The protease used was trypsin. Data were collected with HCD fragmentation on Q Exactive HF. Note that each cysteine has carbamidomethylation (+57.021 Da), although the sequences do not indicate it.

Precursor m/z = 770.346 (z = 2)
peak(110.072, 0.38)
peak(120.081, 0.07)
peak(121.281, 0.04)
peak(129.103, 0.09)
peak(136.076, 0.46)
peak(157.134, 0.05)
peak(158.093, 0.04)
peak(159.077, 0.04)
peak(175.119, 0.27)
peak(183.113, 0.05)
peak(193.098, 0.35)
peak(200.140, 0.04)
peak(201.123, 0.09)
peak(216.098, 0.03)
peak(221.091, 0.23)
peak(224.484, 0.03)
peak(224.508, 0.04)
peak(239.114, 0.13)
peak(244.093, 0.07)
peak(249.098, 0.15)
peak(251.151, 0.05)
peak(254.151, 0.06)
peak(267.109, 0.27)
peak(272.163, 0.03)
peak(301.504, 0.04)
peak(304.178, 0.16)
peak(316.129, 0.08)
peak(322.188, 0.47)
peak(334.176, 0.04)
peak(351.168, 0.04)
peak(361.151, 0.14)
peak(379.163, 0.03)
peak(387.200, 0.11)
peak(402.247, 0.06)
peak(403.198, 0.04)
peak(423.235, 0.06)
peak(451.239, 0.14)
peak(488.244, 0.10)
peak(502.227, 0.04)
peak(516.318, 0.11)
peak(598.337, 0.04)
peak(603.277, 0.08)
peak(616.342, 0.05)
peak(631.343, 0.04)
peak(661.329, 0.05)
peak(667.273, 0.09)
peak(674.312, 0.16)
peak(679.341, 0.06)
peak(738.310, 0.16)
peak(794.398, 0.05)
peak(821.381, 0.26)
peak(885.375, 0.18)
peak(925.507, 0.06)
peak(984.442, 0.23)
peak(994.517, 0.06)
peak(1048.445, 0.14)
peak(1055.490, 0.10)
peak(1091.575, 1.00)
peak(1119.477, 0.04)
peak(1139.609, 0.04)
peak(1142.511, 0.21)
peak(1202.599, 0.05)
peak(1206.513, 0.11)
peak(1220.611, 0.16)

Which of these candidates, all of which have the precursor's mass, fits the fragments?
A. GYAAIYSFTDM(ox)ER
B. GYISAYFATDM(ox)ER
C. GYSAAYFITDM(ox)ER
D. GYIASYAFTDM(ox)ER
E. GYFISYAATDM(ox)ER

Option B, GYISAYFATDM(ox)ER. The counts of b and y ions that match are 3 for A, 9 for B, 4 for C, 7 for D and 4 for E.

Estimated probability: 0.99
Peak annotations:
mz,ion
175.119,y1+
667.273,y5+
738.310,y6+
885.375,y7+
1048.445,y8+
1119.477,y9+
1206.513,y10+
221.091,b2+
334.176,b3+
158.093,y1-NH3+
387.200,y3-CH4SO+
502.227,y4-CH4SO+
603.277,y5-CH4SO+
674.312,y6-CH4SO+
361.151,y6-NH3++
821.381,y7-CH4SO+
984.442,y8-CH4SO+
1142.511,y10-CH4SO+
403.198,b4-H2O+
193.098,a2+
254.151,ISA-H2O internal
272.163,ISA internal
120.081,Imm-F
136.076,Imm-Y